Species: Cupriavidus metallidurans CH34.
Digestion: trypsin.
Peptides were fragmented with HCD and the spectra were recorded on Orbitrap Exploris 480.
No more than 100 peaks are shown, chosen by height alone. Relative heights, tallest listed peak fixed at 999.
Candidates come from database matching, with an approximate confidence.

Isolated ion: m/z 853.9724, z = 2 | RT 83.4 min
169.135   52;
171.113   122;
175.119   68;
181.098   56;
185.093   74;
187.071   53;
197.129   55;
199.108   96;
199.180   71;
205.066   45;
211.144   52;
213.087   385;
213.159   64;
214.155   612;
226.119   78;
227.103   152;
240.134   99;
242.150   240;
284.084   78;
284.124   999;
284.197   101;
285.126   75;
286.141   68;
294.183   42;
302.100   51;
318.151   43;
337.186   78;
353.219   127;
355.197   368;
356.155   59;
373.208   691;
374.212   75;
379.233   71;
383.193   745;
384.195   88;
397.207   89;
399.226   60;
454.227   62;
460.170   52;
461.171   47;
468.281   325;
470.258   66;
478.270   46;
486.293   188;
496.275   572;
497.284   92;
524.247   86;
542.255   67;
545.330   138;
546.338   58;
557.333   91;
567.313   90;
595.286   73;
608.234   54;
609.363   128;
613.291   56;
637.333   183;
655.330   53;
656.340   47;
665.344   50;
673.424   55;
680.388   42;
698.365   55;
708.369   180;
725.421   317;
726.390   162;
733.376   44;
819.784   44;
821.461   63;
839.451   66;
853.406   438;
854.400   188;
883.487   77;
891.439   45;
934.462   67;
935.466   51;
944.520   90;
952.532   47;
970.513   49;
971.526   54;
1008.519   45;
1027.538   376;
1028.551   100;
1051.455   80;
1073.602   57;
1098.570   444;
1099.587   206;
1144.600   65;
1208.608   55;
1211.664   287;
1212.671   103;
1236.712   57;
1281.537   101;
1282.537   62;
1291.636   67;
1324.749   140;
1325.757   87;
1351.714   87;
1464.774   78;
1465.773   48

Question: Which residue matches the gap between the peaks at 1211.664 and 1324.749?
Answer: The gap comes to 113.085. The residue that fits is leucine or isoleucine (L/I), residue mass 113.084.

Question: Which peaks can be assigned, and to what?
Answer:
373.208	y3 +PEK
486.293	y4 +L
557.333	y5 +A
725.421	y7 +PA
883.487	y9 +GT
970.513	y10 +S
1027.538	y11 +G
1098.570	y12 +A
1211.664	y13 +I
1324.749	y14 +L
213.087	b2 +PD
284.124	b3 +A
383.193	b4 +V
496.275	b5 +L
609.363	b6 +I
680.388	b7 +A
355.197	y3-H2O
468.281	y4-H2O
478.270	b5-H2O
185.093	a2
171.113	int AV
181.098	int TP-H2O
187.071	int DA
199.108	int TP
211.144	int LP
213.159	int VL
227.103	int PE
240.134	int PAA
242.150	int IAG
284.197	int AVL
286.141	int DAV
353.219	int PAAL
399.226	int DAVL
285.126	b3+i
374.212	y3+i
384.195	b4+i
1212.671	y13+i
1325.757	y14+i

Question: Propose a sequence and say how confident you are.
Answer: PDAVLIAGSGTPAALPEK
Estimated confidence: almost certain

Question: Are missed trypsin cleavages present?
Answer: There are none.

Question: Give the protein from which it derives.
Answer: ABC-type transporter, periplasmic component (Rmet_3513, Q1LHJ1), residues 212 to 229.